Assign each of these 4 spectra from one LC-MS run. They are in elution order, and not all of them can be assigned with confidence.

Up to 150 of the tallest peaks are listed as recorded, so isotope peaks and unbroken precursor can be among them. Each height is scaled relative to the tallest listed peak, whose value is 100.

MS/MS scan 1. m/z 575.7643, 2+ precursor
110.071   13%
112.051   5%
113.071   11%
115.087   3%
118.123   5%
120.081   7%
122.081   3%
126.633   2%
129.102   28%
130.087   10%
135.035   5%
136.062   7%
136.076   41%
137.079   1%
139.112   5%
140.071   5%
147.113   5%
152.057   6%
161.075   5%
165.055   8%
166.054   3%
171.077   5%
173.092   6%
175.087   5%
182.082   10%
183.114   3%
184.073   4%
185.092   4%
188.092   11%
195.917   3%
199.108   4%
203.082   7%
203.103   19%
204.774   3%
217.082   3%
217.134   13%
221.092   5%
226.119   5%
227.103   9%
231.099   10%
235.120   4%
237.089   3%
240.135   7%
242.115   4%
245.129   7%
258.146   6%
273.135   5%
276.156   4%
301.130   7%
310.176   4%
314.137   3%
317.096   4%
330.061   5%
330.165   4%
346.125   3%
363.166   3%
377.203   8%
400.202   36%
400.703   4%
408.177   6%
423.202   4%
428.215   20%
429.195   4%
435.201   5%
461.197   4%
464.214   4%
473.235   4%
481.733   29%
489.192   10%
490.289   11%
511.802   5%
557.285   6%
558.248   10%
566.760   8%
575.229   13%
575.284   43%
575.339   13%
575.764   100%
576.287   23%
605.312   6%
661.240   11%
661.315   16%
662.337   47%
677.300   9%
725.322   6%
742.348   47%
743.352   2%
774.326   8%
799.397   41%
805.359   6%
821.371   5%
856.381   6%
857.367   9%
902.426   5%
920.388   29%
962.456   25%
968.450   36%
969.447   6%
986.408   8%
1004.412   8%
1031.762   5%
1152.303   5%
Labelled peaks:
y1 147.113
y2 276.156
y3 377.203
y4 490.289
y5 605.312
y6 662.337
y7 799.397
y7++ 400.202
y8 962.456
y8++ 481.733
b4 489.192
b6 661.240
b7 774.326
b9 1004.412
y1-H2O 129.102
y1-NH3 130.087
y2-H2O 258.146
b8-H2O 857.367
b9-H2O 986.408
a2 161.075
a4 461.197
precursor-H2O++ 566.760
precursor++ 575.764
internal DLT 330.165
internal HGDL 423.202
imm. H 110.071
imm. Y 136.076
imm. Y isotope 137.079
y7++ isotope 400.703
Putative IDs:
1. GMYHGDLTEK (high, 99%)
Probably mixed in: TEDQGM(ox)YKY, charge 2, m/z 575.74; its peaks: y1 182.082, b2 231.099, y2 310.176, b3 346.125, y5 677.300, y6 805.359, y7 920.388

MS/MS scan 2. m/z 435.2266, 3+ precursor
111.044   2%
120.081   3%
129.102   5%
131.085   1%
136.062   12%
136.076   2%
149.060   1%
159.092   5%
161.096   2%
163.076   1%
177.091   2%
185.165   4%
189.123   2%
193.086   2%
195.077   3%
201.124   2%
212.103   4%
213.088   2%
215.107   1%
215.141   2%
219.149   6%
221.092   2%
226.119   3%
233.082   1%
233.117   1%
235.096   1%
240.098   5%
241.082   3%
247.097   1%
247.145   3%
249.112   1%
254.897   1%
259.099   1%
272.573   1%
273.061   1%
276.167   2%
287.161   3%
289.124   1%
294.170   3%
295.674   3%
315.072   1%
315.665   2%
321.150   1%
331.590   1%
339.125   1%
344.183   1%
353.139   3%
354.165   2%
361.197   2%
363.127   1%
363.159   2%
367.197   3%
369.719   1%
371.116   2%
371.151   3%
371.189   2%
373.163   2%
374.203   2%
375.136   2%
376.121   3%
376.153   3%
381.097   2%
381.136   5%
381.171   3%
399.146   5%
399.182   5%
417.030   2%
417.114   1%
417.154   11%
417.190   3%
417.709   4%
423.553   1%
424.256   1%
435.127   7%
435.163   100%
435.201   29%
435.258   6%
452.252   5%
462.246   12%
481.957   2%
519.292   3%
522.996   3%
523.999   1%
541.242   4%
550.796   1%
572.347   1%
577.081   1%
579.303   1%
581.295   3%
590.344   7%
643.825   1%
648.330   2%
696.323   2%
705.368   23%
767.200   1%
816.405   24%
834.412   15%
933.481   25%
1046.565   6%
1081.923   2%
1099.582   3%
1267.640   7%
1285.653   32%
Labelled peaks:
y2 361.197
y3 462.246
y4 590.344
y4++ 295.674
y5 705.368
y6 834.412
y6++ 417.709
y7 933.481
y8 1046.565
b3 371.189
b9 1099.582
y4-NH3++ 287.161
y5-H2O++ 344.183
y6-H2O 816.405
y9-H2O++ 579.303
b2-H2O 240.098
b2-NH3 241.082
b3-NH3 354.165
b4-H2O 452.252
b5-H2O 581.295
b6-H2O 696.323
imm. W 159.092
Putative IDs:
1. QELVEDKTRW (high, 99%)

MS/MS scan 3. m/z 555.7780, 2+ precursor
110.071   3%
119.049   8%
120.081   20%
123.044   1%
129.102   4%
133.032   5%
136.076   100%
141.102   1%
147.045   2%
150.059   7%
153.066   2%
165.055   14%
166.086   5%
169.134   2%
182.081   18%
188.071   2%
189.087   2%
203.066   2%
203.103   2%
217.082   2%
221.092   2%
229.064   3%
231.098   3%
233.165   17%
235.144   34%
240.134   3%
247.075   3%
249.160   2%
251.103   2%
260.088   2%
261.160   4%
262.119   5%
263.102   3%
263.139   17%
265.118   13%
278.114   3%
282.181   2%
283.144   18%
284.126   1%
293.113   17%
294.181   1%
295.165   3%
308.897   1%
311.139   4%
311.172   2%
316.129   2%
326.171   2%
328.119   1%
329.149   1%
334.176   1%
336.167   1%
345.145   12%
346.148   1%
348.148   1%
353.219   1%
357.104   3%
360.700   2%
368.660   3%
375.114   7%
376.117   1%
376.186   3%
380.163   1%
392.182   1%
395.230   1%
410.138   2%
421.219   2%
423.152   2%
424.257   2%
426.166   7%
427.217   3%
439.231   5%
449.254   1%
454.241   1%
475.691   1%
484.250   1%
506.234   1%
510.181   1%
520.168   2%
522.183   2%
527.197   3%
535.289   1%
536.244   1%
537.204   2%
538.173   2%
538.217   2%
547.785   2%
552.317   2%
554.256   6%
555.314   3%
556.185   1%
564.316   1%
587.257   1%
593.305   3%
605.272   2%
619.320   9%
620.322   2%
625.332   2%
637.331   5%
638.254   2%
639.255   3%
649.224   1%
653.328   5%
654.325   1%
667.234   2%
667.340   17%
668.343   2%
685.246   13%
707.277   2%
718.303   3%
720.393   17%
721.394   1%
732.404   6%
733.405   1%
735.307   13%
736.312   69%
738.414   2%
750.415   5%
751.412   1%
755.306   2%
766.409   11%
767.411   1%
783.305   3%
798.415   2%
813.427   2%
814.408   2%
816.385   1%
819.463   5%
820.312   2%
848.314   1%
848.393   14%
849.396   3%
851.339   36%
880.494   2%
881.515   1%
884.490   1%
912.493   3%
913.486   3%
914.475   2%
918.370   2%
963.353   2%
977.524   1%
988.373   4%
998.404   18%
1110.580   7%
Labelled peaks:
y1 182.081
y2 345.145
b3 282.181
b4 353.219
b5 424.257
b6 552.317
b7 667.340
b8 766.409
b6-NH3 535.289
a8 738.414
internal PAA 240.134
internal PAAA 311.172
internal PAAAQ 439.231
internal PAAAQD 554.256
imm. Y 136.076
y2 isotope 346.148
b7 isotope 668.343
b8 isotope 767.411
Putative IDs:
1. LPAAAQDVYY (high, 99%)

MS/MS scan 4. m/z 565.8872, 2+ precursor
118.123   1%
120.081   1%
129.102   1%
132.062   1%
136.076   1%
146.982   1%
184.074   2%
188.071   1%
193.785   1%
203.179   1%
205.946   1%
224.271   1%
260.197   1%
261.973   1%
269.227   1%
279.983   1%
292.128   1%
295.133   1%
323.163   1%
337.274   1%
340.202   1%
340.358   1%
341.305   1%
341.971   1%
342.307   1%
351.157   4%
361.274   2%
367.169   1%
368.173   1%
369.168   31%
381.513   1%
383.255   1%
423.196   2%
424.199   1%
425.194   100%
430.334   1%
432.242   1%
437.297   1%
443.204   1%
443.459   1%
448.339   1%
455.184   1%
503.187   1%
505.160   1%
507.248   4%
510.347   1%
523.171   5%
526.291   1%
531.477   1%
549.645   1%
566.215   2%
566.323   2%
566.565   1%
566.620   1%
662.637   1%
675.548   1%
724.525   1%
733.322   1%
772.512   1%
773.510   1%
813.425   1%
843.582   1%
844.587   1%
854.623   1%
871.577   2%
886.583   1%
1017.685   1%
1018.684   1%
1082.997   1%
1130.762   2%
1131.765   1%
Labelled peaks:
y2 260.197
y7 854.623
y8 1017.685
b6 772.512
b7 871.577
a7 843.582
precursor 1130.762
imm. Y 136.076
b6 isotope 773.510
a7 isotope 844.587
y8 isotope 1018.684
precursor isotope 1131.765
Putative IDs:
1. IYLRLLVKL (low, 60%)
2. anything else (low, 40%)

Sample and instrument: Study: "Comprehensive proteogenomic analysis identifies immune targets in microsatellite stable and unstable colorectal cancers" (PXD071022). The biological source of the sample is Homo sapiens. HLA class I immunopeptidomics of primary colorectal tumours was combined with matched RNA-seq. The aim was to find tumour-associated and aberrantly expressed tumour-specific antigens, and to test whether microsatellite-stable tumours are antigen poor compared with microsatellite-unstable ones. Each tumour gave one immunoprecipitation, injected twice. Experimental condition: material: primary tumor tissue (sigmoid colon); clinical group: colon adenocarcinoma; extract: HLA class I peptides (W6/32 immunoprecipitation). No protease was added before measurement. Tandem mass spectra were obtained on Orbitrap Ascend.